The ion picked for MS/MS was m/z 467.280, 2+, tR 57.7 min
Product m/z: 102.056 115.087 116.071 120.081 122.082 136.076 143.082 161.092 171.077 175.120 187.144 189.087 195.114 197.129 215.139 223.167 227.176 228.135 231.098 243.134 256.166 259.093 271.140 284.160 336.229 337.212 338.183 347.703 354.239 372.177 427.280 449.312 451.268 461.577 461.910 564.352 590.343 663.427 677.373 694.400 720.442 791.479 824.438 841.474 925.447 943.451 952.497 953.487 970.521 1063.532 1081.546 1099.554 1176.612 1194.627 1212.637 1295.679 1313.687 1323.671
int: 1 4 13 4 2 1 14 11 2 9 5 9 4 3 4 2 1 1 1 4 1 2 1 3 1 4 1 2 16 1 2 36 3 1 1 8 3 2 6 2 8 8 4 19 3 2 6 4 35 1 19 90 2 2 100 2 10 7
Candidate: AAAGVLLYR [90%]
Mods: none; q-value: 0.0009; From protein: Transmembrane protein 201 (TMEM201, Q5SNT2); Order not shown by the fragments: none
Fragment matches: b2 = 143.082, y1 = 175.120, y7 = 791.479, y4 = 564.352, y6 = 720.442, a2 = 115.087, y3 = 451.268, y5 = 663.427, imm Y = 136.076, b4 = 271.140, y2 = 338.183
Likely co-fragmented peptide: STIEEFSYIRR, charge 3, m/z 467.58; its peaks: b2 = 189.087, y5 = 694.400, y6 = 841.474, y8 = 1099.554, y9 = 1212.637, y10 = 1313.687

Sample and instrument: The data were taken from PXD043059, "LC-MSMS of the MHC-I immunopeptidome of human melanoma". Sample source (organism): Homo sapiens. Recorded for this sample: extract: MHC class I immunoprecipitated peptides. Protease treatment was omitted before the peptides were measured. What were the spectra measured on? orbitrap.